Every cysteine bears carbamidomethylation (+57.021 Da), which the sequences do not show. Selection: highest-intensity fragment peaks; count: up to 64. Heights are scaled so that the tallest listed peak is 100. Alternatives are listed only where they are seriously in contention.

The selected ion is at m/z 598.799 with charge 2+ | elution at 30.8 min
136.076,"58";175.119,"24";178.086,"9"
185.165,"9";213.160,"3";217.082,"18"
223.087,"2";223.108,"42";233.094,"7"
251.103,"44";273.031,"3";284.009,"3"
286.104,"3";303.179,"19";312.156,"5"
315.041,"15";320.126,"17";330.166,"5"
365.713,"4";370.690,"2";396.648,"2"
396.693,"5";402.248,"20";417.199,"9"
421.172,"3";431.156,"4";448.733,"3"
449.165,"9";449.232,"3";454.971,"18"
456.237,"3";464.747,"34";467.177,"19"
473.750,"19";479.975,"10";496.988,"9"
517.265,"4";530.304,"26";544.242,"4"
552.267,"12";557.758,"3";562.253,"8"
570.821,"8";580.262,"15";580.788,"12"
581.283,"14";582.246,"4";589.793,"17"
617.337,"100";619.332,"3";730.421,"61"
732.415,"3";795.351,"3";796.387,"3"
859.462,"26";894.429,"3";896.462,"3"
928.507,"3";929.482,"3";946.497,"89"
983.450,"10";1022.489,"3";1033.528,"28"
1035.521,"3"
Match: YSSQ(+0.98)LSQVQR
Certainty: near certain, 99%
Modifications: deamidation on Q4
Chemical formula: C50H81N15O19
Monoisotopic mass: 1195.5833 Da
Intensity explained: 80%
Protein: Keratin, type I cuticular Ha3-I (KRT33A, O76009)
Residues: 307-316
Protein's organism: Homo sapiens
Neutral mass: 1195.583 Da
Residues the ladder does not order: none
Annotation: [(617.34, "y5"), (946.50, "y8"), (730.42, "y6"), (136.08, "imm Y"), (251.10, "b2"), (223.11, "a2"), (464.75, "y8-H2O++"), (1033.53, "y9"), (530.30, "y4"), (859.46, "y7"), (175.12, "y1"), (402.25, "y3"), (473.75, "y8++"), (467.18, "b4"), (303.18, "y2"), (217.08, "internal SQ(+0.98)"), (589.79, "parent-H2O++"), (320.13, "b3-H2O"), (580.26, "b5"), (552.27, "a5"), (449.17, "b4-H2O"), (417.20, "internal SSQ(+0.98)L"), (562.25, "b5-H2O"), (233.09, "b2-H2O"), (330.17, "internal SQ(+0.98)L"), (312.16, "internal SQ(+0.98)L-H2O"), (365.71, "y6++"), (517.27, "y9++"), (894.43, "b8"), (795.35, "b7"), (1022.49, "b9")]

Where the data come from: Species: Homo sapiens. Protease for the digest: trypsin. Fragmentation | HCD.